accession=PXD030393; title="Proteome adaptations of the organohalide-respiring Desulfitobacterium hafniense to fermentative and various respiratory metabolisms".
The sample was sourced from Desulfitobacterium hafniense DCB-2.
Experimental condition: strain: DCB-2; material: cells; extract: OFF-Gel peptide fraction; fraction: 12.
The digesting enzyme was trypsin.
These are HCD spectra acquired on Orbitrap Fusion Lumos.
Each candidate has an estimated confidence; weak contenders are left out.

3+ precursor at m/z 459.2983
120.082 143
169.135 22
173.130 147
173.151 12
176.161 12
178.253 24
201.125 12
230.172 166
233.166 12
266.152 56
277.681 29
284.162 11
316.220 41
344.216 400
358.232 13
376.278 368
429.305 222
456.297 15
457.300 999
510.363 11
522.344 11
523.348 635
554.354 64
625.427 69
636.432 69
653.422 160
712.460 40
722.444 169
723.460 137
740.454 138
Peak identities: 376.278 is y1 +K(+229.16), 523.348 is y2 +F, 636.432 is y3 +I, 723.460 is y4 +S, 344.216 is b1 +(+229.16)-N, 457.300 is b2 +L, 554.354 is b3 +P, 653.422 is b4 +V, 740.454 is b5 +S, 722.444 is b5-18, 316.220 is a1, 429.305 is a2, 625.427 is a4, 712.460 is a5, 173.130 is int SI-28, 201.125 is int SI, 266.152 is int PVS-18, 284.162 is int PVS, 120.082 is Imm-F, 230.172 is cleaved tag
Candidates, best first:
1. (+229.16)-NLPVSIFK(+229.16), 99%
PTMs: a TMT 6/10/11-plex tag on the N-terminus and a TMT 6/10/11-plex tag on K8
Precursor mass error: +6.5 ppm
Matched intensity: 96%
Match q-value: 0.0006
Source protein: Beta sliding clamp (Dhaf_0002, B8FXW7)
Species: Desulfitobacterium hafniense
Neutral mass: 1374.873 Da
Order taken from the database: none